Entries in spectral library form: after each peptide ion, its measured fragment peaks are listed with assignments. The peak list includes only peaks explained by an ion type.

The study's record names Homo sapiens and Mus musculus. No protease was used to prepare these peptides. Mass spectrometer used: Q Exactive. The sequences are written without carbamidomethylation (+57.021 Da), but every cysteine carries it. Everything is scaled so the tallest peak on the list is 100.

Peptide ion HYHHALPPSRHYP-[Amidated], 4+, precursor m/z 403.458
<pre>
(110.071 76) imm H;
(115.087 70) y(1);
(136.075 79) imm Y;
(209.103 6) internal-HA;
(273.133 6) a(2);
(278.149 5) y(2);
(301.129 21) b(2);
(420.177 45) b(3)-H2O;
(438.187 18) b(3);
(438.244 10) internal-PPSR;
(459.245 3) internal-HHAL;
(478.253 3) internal-PSRH;
(547.251 14) a(4);
(575.246 59) b(4);
(618.288 20) a(5);
(641.312 7) y(5)-NH3;
(646.282 100) b(5);
(731.376 19) a(6);
(738.365 34) y(6)-NH3;
(755.393 16) y(6);
(759.359 56) b(6);
(852.448 32) y(7);
(856.417 3) b(7);
(1173.616 5) y(10);
(1196.597 33) b(10);
(1305.664 18) a(11);
(1316.633 4) b(11)-NH3;
(1333.661 64) b(11);
(1468.729 3) a(12);
(1496.728 9) b(12);
(1610.800 23) p
</pre>
Conf.: 99%

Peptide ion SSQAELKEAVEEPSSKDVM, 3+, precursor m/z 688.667
<pre>
(101.070 19) imm Q;
(102.055 22) imm E;
(104.053 8) imm M;
(147.076 11) a(2);
(150.058 30) y(1);
(157.060 4) b(2)-H2O;
(175.070 9) b(2);
(249.124 5) y(2);
(374.167 9) b(4);
(400.217 7) internal-PSSK;
(472.738 10) b(9)²⁺;
(515.242 8) internal-PSSKD;
(579.286 7) y(5);
(614.314 27) internal-PSSKDV;
(616.297 11) b(6);
(642.320 6) b(12)-H2O²⁺;
(666.308 8) y(6);
(763.362 100) y(7);
(873.419 12) b(8);
(874.391 9) y(8)-H2O;
(944.472 17) b(9);
(1043.528 12) b(10);
(1172.570 9) b(11);
(1815.855 30) b(17)
</pre>
Conf.: 99%